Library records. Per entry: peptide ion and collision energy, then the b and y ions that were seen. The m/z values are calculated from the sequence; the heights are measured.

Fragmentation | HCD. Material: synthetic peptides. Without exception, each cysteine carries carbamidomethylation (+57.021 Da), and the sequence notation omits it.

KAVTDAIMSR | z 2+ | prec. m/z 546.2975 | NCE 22
175.12	17	y1
200.14	26	b2
262.15	5	y2
299.21	30	b3
393.19	13	y3
400.26	10	b4
446.73	3	y8 2+
506.28	10	y4
515.28	29	b5
577.31	40	y5
586.32	6	b6
692.34	23	y6
699.40	8	b7
793.39	65	y7
830.44	8	b8
892.46	71	y8
917.48	5	b9
963.49	100	y9

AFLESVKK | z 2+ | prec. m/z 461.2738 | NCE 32
147.11	14	y1
219.11	53	b2
275.21	22	y2
332.20	5	b3
352.22	13	y6 2+
374.28	6	y3
425.76	17	y7 2+
461.31	25	y4
590.35	52	y5
703.43	100	y6
850.50	9	y7

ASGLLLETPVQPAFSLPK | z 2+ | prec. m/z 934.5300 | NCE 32
147.11	6	y1
159.08	4	b2
216.10	10	b3
244.17	28	y2
329.18	40	b4
357.25	8	y3
442.27	37	b5
444.28	9	y4
542.31	5	y10 2+
555.35	10	b6
591.35	9	y5
684.39	4	b7
759.44	60	y7
785.44	7	b8
887.50	13	y8
1083.62	100	y10
1184.67	46	y11
1313.71	36	y12
1426.79	32	y13
1539.88	6	y14

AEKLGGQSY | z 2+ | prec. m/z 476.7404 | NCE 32
182.08	100	y1
201.09	28	b2
269.11	66	y2
329.18	6	b3
342.69	2	b7 2+
386.20	4	b8 2+
397.17	2	y3
442.27	19	b4
499.29	10	b5
511.21	4	y5
556.31	6	b6
624.30	5	y6
684.37	24	b7
752.39	61	y7
771.40	12	b8
881.44	12	y8

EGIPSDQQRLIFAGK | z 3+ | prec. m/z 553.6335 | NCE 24
147.11	1	y1
187.07	6	b2
204.13	1	y2
275.17	1	y3
300.16	4	b3
397.21	1	b4
402.76	1	y7 2+
422.24	1	y4
466.79	1	y8 2+
530.82	2	y9 2+
535.32	1	y5
588.33	3	y10 2+
631.85	11	y11 2+
648.41	1	y6
680.37	100	y12 2+
728.38	1	b13 2+
736.91	1	y13 2+
765.43	1	y14 2+

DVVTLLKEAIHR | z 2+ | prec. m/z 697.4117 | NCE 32
175.12	44	y1
215.10	63	b2
312.18	13	y2
314.17	29	b3
377.22	4	y6 2+
415.22	39	b4
425.26	11	y3
433.76	9	y7 2+
490.31	12	y8 2+
496.30	26	y4
528.30	13	b5
540.83	45	y9 2+
590.36	42	y10 2+
625.34	55	y5
639.90	8	y11 2+
641.39	8	b6
753.44	100	y6
866.52	97	y7
898.52	6	b8
969.56	6	b9
979.60	47	y8
1080.65	76	y9
1082.65	3	b10
1179.72	22	y10
1219.70	7	b11

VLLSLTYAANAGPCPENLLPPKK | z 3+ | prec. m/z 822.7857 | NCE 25
147.11	7	y1
213.16	92	b2
326.24	15	b3
413.28	10	b4
469.31	100	y4
598.33	7	y10 2+
646.86	11	y11 2+
710.88	13	y13 2+
767.91	10	y14 2+
838.94	19	y16 2+
920.47	30	y17 2+
971.00	46	y18 2+
1027.54	35	y19 2+
1035.62	10	y9
1071.06	49	y20 2+
1127.60	73	y21 2+
1349.72	13	y12

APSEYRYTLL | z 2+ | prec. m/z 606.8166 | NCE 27
132.10	41	y1
169.10	22	b2
245.19	36	y2
484.73	16	b8 2+
541.27	15	b9 2+
571.30	100	y9 2+
828.46	18	y6
957.50	26	y7
1044.54	72	y8
1081.53	28	b9

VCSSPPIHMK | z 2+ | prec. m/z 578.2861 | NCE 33
147.11	15	y1
260.11	54	b2
278.15	7	y2
347.14	5	b3
361.70	8	y6 2+
415.21	21	y3
528.75	21	y9 2+
625.35	21	y5
722.40	100	y6
809.43	29	y7
896.47	91	y8
1056.50	9	y9

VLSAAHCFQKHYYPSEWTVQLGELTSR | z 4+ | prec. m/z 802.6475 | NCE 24
175.12	4	y1
213.16	5	b2
262.15	8	y2
363.20	12	y3
388.22	4	y7 2+
452.25	6	y8 2+
476.28	10	y4
501.78	5	y9 2+
605.33	10	y5
645.35	3	y11 2+
662.35	100	y6
702.33	6	b17 3+
721.85	3	b12 2+
736.01	17	b18 3+
753.38	3	y13 2+
769.03	3	b19 3+
775.43	43	y7
811.72	16	b20 3+
849.41	8	b21 3+
868.42	3	b22 3+
903.49	43	y8
959.95	9	b16 2+
1002.56	10	y9
1052.99	11	b17 2+
1103.51	18	b18 2+
1153.05	13	b19 2+
1217.08	15	b20 2+